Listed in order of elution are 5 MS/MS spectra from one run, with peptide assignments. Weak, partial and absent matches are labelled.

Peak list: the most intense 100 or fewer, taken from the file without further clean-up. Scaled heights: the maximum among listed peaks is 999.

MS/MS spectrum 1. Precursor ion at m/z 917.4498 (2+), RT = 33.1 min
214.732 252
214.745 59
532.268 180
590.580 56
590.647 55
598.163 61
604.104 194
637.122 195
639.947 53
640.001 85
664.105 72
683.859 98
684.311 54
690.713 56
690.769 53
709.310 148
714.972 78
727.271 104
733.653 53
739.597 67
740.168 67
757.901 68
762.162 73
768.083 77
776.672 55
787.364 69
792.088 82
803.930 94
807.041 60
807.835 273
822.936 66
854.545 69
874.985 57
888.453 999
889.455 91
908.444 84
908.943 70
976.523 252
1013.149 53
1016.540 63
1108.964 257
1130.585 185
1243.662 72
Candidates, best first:
  ASSEDTLNKPGSASSGVAR | 60%
Precursor neutral mass: 1832.885 Da
Peak assignments: 888.453 -> y10, 1130.585 -> y12, 889.455 -> y10+i, 908.444 -> parent-H2O^2, 1243.662 -> y13, 908.943 -> parent-H2O^2+i, 1016.540 -> y11

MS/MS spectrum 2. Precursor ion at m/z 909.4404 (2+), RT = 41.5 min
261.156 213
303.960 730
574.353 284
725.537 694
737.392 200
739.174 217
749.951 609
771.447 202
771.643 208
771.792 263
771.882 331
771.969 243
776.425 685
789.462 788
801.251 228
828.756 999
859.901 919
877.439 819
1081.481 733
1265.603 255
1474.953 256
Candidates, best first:
  VPGNNAAISSM[Oxidation]QEELNK | 90%
Error: +2.0 ppm
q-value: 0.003
Precursor neutral mass: 1816.866 Da
Peak assignments: 859.901 -> y16^2, 877.439 -> parent-CH4SO^2, 1081.481 -> y9, 1265.603 -> y11, 261.156 -> y2, 737.392 -> b8

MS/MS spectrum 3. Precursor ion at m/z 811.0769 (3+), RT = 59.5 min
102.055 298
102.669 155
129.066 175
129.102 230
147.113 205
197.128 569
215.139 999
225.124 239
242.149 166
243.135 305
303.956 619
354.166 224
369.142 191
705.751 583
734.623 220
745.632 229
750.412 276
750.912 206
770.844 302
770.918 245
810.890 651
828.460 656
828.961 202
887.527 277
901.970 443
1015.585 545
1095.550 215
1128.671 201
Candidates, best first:
  ELEEQM[Oxidation]GVNEQLQGQLNSLKK | 90%
Error: +1.2 ppm
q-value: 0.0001
Precursor neutral mass: 2430.209 Da
Peak assignments: 215.139 -> a2, 828.460 -> y15^2, 1015.585 -> y9, 901.970 -> y16^2, 243.135 -> b2, 102.055 -> a1, 887.527 -> y8, 750.412 -> y13^2, 225.124 -> b2-H2O, 129.102 -> y1-H2O, 354.166 -> b3-H2O, 750.912 -> y13^2+i, 147.113 -> y1, 828.961 -> y15^2+i, 1128.671 -> y10, 242.149 -> int QL

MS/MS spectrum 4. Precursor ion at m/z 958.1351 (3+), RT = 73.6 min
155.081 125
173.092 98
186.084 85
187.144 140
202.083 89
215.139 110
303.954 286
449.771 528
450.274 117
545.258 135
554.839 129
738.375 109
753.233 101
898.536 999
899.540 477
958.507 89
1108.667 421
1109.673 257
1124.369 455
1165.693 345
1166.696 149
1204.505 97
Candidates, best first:
  TLENSPISSC[Carbamidomethyl]DTSDAEGPLPVNSAAVLK | 60%
Precursor neutral mass: 2871.383 Da
Peak assignments: 898.536 -> y9, 449.771 -> y9^2, 899.540 -> y9+i, 1108.667 -> y11, 1165.693 -> y12, 1109.673 -> y11+i, 1166.696 -> y12+i, 187.144 -> a2, 545.258 -> b5, 554.839 -> y11^2, 155.081 -> int GP, 450.274 -> y9^2+i, 215.139 -> b2, 1204.505 -> b11, 202.083 -> int NS

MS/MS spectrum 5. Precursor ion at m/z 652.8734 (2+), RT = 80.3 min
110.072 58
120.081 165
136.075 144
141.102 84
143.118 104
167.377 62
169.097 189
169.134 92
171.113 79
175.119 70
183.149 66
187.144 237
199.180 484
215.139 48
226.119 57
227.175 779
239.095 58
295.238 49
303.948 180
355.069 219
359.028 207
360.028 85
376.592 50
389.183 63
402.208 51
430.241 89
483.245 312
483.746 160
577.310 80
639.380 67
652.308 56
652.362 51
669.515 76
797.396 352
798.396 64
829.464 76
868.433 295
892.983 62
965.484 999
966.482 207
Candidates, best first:
  LLLPAGYFPTGR | 99%
Error: +2.6 ppm
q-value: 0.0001
Precursor neutral mass: 1303.732 Da
Peak assignments: 965.484 -> y9, 227.175 -> b2, 199.180 -> a2, 797.396 -> y7, 483.245 -> y9^2, 868.433 -> y8, 966.482 -> y9+i, 169.097 -> int PA, 120.081 -> F immonium, 483.746 -> y9^2+i, 136.075 -> Y immonium, 430.241 -> y4, 141.102 -> int PA-CO, 577.310 -> y5, 175.119 -> y1, 798.396 -> y7+i, 389.183 -> int PAGY, 226.119 -> int PAG

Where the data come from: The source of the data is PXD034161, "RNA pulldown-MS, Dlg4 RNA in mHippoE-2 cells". In terms of species, the sample is from Mus musculus. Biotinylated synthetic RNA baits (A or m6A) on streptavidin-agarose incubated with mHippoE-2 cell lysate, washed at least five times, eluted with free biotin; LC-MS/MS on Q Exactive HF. The proteins underwent trypsin digestion. The spectra were recorded on Q Exactive HF.